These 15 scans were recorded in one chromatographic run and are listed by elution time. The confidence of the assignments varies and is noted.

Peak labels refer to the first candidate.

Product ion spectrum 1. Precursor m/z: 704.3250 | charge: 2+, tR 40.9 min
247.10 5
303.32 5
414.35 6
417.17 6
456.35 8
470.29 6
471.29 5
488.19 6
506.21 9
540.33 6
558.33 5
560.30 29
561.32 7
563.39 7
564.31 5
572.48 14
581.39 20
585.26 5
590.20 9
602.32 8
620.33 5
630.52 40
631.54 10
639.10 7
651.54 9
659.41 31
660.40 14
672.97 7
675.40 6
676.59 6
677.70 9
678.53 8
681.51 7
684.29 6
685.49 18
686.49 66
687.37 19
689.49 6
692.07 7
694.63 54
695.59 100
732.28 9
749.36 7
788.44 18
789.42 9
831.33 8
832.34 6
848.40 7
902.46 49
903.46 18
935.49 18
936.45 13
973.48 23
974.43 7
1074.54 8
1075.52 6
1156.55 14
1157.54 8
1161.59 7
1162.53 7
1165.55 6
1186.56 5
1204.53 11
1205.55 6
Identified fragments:
560.30: y4
659.41: y5
788.44: y6
902.46: y7
973.48: y8
1074.54: y9
1161.59: y10
581.39: y10^2+
247.10: b2
506.21: b5
620.33: b6
749.36: b7
848.40: b8
1162.53: b10
572.48: y10-H2O^2+
417.17: b4-H2O
488.19: b5-H2O
602.32: b6-H2O
732.28: b7-NH3
831.33: b8-NH3
695.59: prec-H2O^2+
561.32: y4 isotope
660.40: y5 isotope
789.42: y6 isotope
903.46: y7 isotope
974.43: y8 isotope
1075.52: y9 isotope
Rank 1: MDSTANEVE[Carbamidomethyl]QVK (tentative, 45%); or MDSTANEVEQVK[Carbamidomethyl] (doubtful, 25%)
The fragments leave the site open.

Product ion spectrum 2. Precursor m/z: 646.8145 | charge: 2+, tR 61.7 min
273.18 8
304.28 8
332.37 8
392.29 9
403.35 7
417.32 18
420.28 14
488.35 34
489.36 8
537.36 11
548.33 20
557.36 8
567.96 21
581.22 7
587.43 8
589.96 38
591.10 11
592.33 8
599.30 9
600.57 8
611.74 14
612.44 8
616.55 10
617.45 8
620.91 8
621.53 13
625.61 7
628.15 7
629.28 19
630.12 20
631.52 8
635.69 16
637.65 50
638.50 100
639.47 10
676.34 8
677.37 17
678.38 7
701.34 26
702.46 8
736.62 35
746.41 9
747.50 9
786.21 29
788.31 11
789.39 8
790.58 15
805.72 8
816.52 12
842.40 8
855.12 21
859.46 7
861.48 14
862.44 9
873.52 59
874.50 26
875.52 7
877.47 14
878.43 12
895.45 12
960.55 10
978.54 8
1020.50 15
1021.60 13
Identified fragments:
304.28: y2
417.32: y3
488.35: y4
587.43: y5
701.34: y6
816.52: y7
873.52: y8
1020.50: y9
567.96: y10^2+
273.18: b3
420.28: b4
592.33: b6
403.35: b4-NH3
788.31: b8-NH3
859.46: b9-NH3
392.29: a4
637.65: prec-H2O^2+
489.36: y4 isotope
702.46: y6 isotope
874.50: y8 isotope
1021.60: y9 isotope
Rank 1: TGNFGN[Deamidated]NVALER (fairly confident, 85%); or TGNFGNN[Deamidated]VALER (doubtful, 10%)
The fragments leave the site open.

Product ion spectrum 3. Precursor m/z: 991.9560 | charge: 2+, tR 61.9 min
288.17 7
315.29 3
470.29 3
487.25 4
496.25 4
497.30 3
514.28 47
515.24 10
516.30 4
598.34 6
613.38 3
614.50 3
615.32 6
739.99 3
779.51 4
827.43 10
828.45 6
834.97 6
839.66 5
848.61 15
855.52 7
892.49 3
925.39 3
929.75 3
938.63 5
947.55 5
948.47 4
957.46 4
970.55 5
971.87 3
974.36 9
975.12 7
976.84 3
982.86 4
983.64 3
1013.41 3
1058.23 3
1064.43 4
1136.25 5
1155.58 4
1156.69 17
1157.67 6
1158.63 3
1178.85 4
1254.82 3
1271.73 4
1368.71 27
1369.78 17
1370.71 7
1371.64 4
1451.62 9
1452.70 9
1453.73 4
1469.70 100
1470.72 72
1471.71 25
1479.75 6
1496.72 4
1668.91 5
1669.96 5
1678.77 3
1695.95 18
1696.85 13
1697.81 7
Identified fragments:
288.17: y3
514.28: y5
613.38: y6
970.55: y9
1156.69: y11
1271.73: y12
1368.71: y13
1496.72: y14
1668.91: y16
834.97: y16^2+
315.29: b2
487.25: b4
615.32: b5
827.43: b7
1013.41: b9
1469.70: b13
1695.95: b15
848.61: b15^2+
496.25: y5-H2O
1479.75: y14-NH3
470.29: b4-NH3
598.34: b5-NH3
1451.62: b13-H2O
1678.77: b15-NH3
515.24: y5 isotope
828.45: b7 isotope
1157.67: y11 isotope
1369.78: y13 isotope
1470.72: b13 isotope
1669.96: y16 isotope
1696.85: b15 isotope
Rank 1: WQGDQPN[Deamidated]GEKQTVPEPTA (confident, 98%)

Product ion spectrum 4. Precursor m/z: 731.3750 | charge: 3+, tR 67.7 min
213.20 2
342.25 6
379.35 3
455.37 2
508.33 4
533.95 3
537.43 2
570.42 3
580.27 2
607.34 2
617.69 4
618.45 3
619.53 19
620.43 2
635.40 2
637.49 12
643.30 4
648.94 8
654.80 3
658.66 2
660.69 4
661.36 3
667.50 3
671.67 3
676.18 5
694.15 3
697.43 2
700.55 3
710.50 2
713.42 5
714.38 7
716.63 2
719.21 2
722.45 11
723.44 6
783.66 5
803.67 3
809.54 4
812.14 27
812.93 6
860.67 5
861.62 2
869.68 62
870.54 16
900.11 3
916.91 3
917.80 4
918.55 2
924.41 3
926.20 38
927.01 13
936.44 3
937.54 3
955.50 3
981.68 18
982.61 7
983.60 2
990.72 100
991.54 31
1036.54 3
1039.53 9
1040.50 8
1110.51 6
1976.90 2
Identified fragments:
533.95: y9^2+
783.66: y14^2+
812.14: y15^2+
869.68: y16^2+
926.20: y17^2+
990.72: y18^2+
1039.53: y19^2+
213.20: b2
342.25: b3
455.37: b4
570.42: b5
955.50: b9
916.91: y17-H2O^2+
710.50: b7-H2O
619.53: y11^2+ or b12-H2O^2+
Rank 1: IVEIN[Deamidated]GTNIGNENHQQVVGR (fairly confident, 95%)

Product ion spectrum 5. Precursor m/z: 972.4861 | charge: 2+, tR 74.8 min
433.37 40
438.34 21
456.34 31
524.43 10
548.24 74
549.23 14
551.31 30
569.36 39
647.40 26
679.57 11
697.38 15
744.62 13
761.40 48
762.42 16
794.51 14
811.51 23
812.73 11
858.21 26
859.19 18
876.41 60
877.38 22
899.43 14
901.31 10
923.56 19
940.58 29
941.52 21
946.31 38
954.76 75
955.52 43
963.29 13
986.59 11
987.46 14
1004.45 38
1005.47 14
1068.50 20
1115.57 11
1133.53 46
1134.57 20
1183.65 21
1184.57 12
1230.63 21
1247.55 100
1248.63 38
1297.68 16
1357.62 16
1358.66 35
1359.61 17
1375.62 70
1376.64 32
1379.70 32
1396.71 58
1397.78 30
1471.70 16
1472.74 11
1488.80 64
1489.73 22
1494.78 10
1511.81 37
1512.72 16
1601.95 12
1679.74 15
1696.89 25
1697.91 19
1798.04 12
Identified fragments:
433.37: y4
548.24: y5
647.40: y6
761.40: y7
876.41: y8
1004.45: y9
1133.53: y10
1247.55: y11
1375.62: y12
1488.80: y13
858.21: y15^2+
456.34: b5
569.36: b6
697.38: b7
811.51: b8
940.58: b9
1068.50: b10
1183.65: b11
1297.68: b12
1396.71: b13
1511.81: b14
987.46: y9-NH3
1115.57: y10-H2O
1230.63: y11-NH3
1357.62: y12-H2O
1471.70: y13-NH3
438.34: b5-H2O
551.31: b6-H2O
794.51: b8-NH3
923.56: b9-NH3
1379.70: b13-NH3
1494.78: b14-NH3
1679.74: b16-NH3
679.57: b7-H2O or y12-H2O^2+
1696.89: b16 or y15-H2O
549.23: y5 isotope
762.42: y7 isotope
877.38: y8 isotope
941.52: b9 isotope
1005.47: y9 isotope
1134.57: y10 isotope
1184.57: b11 isotope
1248.63: y11 isotope
1376.64: y12 isotope
1397.78: b13 isotope
1472.74: y13-NH3 isotope
1489.73: y13 isotope
1512.72: b14 isotope
Rank 1: SAALLLQNEQN[Deamidated]NVDGQTK (fairly confident, 90%); or SAALLLQNEQNN[Deamidated]VDGQTK (doubtful, 10%)
The fragments leave the site open.

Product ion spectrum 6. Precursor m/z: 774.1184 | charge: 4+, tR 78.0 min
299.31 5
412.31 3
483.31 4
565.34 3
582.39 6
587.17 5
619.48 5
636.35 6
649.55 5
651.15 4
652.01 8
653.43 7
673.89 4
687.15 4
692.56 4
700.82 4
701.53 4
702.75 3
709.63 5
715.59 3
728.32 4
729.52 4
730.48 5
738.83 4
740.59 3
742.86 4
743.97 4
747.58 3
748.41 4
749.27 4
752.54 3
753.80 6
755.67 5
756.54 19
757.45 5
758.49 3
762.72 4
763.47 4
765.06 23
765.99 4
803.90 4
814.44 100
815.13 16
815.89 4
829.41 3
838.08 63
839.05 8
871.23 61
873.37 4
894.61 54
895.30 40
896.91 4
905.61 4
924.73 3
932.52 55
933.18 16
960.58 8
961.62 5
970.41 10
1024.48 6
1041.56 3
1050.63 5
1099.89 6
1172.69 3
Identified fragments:
896.91: y16^2+
960.58: y17^2+
838.08: y23^3+
894.61: y25^3+
932.52: y26^3+
299.31: b3
412.31: b4
483.31: b5
582.39: b6
653.43: b7
1172.69: b12
815.13: b16^2+
636.35: b7-NH3
Rank 1: NALLAVAPPGMHQVQTM[Oxidation]AC[Carbamidomethyl]GAC[Carbamidomethyl]SIEHGQK as its M+1 isotope (leaning, 75%); or NALLAVAPPGMHQ[Deamidated]VQTM[Oxidation]AC[Carbamidomethyl]GAC[Carbamidomethyl]SIEHGQK (doubtful, 10%)
Deamidation and a 13C precursor both add about 1 Da.

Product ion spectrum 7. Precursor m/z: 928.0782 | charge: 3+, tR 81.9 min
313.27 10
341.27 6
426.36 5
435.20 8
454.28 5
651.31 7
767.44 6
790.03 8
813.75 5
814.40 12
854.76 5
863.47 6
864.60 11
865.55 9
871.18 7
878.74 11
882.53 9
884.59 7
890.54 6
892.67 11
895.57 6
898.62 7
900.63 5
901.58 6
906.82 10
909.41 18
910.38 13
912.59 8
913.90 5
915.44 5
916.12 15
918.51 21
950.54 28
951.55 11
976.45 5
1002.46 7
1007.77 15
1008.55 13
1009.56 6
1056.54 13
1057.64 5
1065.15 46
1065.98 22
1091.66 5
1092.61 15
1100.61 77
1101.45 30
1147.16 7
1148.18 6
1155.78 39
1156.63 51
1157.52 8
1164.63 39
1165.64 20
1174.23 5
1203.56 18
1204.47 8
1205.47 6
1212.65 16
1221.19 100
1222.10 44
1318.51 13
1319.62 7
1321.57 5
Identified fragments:
435.20: y4
651.31: y6
814.40: y7
1002.46: y9
1203.56: y11
1318.51: y12
950.54: y17^2+
1007.77: y18^2+
1065.15: y19^2+
1100.61: y20^2+
1164.63: y21^2+
1221.19: y22^2+
871.18: y24^3+
341.27: b4
454.28: b5
767.44: b8
882.53: b9
790.03: b15^2+
890.54: b17^2+
1174.23: b22^2+
1155.78: y21-H2O^2+
313.27: a4
426.36: a5
864.60: b9-H2O or y15^2+
1204.47: y11 isotope
1319.62: y12 isotope
Rank 1: LGGILQANDGNC[Carbamidomethyl]HLDSNGMYTDSSNK as its M+1 isotope (confident, 99%)

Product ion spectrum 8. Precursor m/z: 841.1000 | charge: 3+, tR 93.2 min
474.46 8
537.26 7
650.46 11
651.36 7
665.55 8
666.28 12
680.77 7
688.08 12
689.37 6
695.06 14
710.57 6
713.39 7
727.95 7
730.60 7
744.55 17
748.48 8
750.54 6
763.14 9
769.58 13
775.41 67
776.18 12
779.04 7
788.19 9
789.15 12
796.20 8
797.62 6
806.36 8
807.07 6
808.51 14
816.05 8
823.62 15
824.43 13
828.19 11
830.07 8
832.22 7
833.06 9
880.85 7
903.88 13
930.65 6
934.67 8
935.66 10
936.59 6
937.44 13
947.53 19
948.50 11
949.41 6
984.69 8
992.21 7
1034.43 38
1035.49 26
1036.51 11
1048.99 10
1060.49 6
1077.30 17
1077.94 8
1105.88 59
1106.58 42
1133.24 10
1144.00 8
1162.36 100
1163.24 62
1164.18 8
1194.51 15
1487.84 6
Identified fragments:
537.26: y4
650.46: y5
947.53: y8
474.46: y8^2+
1034.43: y9
806.36: y14^2+
1048.99: y18^2+
1077.30: y19^2+
1105.88: y20^2+
1162.36: y21^2+
775.41: y21^3+
808.51: y22^3+
695.06: b13^2+
1487.84: b14
744.55: b14^2+
788.19: b15^2+
779.04: b15-H2O^2+
948.50: y8 isotope
1035.49: y9 isotope
Rank 1: VVIGGQVEEGEKYVSPTVLTDC[Propionamide]K (leaning, 70%)

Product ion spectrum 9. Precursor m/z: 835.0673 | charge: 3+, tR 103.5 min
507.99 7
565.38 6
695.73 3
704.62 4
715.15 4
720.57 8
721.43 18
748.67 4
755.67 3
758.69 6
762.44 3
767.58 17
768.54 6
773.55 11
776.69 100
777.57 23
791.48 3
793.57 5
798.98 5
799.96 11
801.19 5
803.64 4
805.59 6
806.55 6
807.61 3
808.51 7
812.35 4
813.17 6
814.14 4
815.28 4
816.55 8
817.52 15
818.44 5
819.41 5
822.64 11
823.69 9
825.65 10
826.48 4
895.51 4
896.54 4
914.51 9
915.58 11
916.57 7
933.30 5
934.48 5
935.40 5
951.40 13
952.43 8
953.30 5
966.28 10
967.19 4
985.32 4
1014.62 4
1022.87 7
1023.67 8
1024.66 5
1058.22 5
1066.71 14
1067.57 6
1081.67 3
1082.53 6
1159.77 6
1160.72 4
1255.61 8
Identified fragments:
776.69: y14^2+
915.58: y16^2+
966.28: y17^2+
1066.71: y19^2+
1159.77: y20^2+
951.40: b8
767.58: y14-H2O^2+ or y20-H2O^3+
773.55: b14^2+ or y20^3+
952.43: b8 isotope
Rank 1: SPWSNTYDPPLDDGTLPSDRLR as its M+1 isotope (fairly confident, 90%)

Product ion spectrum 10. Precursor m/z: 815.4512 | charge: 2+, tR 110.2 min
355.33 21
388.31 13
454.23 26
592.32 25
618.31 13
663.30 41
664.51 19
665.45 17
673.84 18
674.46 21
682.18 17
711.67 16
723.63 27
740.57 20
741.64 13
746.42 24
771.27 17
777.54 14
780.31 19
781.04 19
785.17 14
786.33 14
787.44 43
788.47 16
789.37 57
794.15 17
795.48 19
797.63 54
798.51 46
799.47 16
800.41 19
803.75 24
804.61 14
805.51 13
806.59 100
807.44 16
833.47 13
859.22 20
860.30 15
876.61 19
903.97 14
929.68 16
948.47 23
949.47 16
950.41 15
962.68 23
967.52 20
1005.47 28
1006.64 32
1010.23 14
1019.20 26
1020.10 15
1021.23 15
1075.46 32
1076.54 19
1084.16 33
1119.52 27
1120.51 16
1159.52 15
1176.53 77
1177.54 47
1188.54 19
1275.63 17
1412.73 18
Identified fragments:
388.31: y4
592.32: y6
663.30: y7
833.47: y9
948.47: y10
1005.47: y11
1119.52: y12
1176.53: y13
1275.63: y14
673.84: y15^2+
723.63: y16^2+
355.33: b4
454.23: b5
967.52: b11
1412.73: b16
1159.52: y13-NH3
780.31: b9-NH3
806.59: prec-H2O^2+
1120.51: y12 isotope
1177.54: y13 isotope
Rank 1: ALVAVGNGN[Deamidated]GLAGFAVAK (confident, 99%)

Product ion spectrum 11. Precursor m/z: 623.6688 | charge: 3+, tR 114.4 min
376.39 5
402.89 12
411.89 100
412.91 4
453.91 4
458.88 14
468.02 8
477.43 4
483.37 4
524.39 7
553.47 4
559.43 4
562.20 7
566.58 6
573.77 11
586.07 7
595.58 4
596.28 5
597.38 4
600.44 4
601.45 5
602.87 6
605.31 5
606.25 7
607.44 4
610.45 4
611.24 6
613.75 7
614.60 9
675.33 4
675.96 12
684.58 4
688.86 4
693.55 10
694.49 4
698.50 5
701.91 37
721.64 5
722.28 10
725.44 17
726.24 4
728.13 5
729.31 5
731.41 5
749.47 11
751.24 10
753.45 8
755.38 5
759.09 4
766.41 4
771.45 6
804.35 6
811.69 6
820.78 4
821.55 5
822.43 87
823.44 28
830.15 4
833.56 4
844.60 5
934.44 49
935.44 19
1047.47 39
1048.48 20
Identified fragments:
610.45: y6
725.44: y7
822.43: y8
411.89: y8^2+
771.45: b7
934.44: b8
1047.47: b9
458.88: b8-H2O^2+
823.44: y8 isotope
1048.48: b9 isotope
Rank 1: IPQPFTSYIPN[Deamidated]GLHVGK (fairly confident, 85%)

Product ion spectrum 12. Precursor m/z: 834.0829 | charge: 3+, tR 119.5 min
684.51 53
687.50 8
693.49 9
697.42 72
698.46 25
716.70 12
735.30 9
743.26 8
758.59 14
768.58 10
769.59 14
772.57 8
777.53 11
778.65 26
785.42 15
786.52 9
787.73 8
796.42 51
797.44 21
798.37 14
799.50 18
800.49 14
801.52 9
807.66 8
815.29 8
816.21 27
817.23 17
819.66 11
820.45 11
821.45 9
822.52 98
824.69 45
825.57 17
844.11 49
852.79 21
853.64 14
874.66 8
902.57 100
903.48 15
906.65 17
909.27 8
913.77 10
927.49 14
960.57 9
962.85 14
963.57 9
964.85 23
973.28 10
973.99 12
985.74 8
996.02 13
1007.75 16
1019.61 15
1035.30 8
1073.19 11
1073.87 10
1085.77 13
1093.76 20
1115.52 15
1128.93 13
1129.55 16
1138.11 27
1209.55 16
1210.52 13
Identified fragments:
697.42: y7
796.42: y8
927.49: y9
1115.52: y11
785.42: b8
693.49: b14^2+
902.57: b18^2+
1007.75: b20^2+
1093.76: b22^2+
684.51: b14-H2O^2+
844.11: b17-H2O^2+
698.46: y7 isotope
786.52: b8 isotope
797.44: y8 isotope
Rank 1: LTWGGVGNPSSETVSTMVPLN[Deamidated]GAPK (tentative, 55%)

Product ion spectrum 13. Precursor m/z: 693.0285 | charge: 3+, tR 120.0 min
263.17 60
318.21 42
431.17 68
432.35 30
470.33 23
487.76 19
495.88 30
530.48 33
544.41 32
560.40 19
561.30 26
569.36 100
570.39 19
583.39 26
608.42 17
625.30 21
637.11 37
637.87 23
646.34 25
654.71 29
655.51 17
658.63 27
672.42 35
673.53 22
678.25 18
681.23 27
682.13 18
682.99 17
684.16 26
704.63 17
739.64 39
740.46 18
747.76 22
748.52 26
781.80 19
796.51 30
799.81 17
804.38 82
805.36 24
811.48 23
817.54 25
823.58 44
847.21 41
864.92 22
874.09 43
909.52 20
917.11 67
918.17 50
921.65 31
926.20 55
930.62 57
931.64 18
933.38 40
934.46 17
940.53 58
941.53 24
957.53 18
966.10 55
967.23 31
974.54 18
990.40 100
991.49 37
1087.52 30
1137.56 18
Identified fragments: none made
Rank 1: no confident match

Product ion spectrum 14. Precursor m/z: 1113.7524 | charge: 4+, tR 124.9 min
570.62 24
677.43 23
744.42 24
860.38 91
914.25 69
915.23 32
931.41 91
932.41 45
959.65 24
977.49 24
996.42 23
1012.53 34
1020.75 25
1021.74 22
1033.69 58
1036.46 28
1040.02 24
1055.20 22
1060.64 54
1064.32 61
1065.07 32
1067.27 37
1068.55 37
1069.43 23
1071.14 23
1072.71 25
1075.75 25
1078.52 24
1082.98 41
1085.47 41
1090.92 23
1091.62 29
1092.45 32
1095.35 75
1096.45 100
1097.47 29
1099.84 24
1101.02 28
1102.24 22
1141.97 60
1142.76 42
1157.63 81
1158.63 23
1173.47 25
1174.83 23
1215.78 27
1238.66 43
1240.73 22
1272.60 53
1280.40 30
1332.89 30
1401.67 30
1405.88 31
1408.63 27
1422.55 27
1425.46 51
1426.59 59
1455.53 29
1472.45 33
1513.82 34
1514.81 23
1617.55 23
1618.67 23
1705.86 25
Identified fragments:
860.38: y7
959.65: y8
1060.64: y9
1157.63: y10
1272.60: y11
1401.67: y12
1472.45: y13
1141.97: y21^2+
1215.78: y22^2+
1280.40: y23^2+
1513.82: y27^2+
931.41: b7
1617.55: b14-H2O
1408.63: y25^2+ or b12-NH3
1425.46: b12 or b25^2+
932.41: b7 isotope
1158.63: y10 isotope
1618.67: b14-H2O isotope
Rank 1: YNM[Oxidation]DNYNPPQTAPIQEEFPSGPEITEAEDPTVEEENALR as its M+1 isotope (tentative, 45%); or YNM[Oxidation]DN[Deamidated]YNPPQTAPIQEEFPSGPEITEAEDPTVEEENALR (doubtful, 20%); or YN[Deamidated]M[Oxidation]DNYNPPQTAPIQEEFPSGPEITEAEDPTVEEENALR (doubtful, 20%); or YNM[Oxidation]DNYN[Deamidated]PPQTAPIQEEFPSGPEITEAEDPTVEEENALR (doubtful, 5%)
Deamidation and a 13C precursor both add about 1 Da.

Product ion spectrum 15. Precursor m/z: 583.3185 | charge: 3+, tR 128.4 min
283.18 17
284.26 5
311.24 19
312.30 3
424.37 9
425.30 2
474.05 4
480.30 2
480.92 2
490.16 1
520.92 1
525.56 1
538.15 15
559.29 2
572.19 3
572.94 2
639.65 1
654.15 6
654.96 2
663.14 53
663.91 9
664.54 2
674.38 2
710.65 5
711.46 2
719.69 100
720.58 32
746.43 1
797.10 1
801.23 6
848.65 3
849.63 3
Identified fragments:
848.65: y8
538.15: y10^2+
663.14: y12^2+
719.69: y13^2+
801.23: y14^2+
311.24: b2
424.37: b3
654.15: y12-H2O^2+
710.65: y13-H2O^2+
283.18: a2
425.30: b3 isotope
Rank 1: FYIYSPEPLHALLGK (leaning, 75%)

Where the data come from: The sample derives from Magallana gigas. Experimental condition: material: gill mitochondria; extract: phosphoprotein-enriched mitochondrial proteins. Proteins were cut into peptides with trypsin. The fragments were produced by CID. Expect fragment mass errors of up to 0.5 m/z.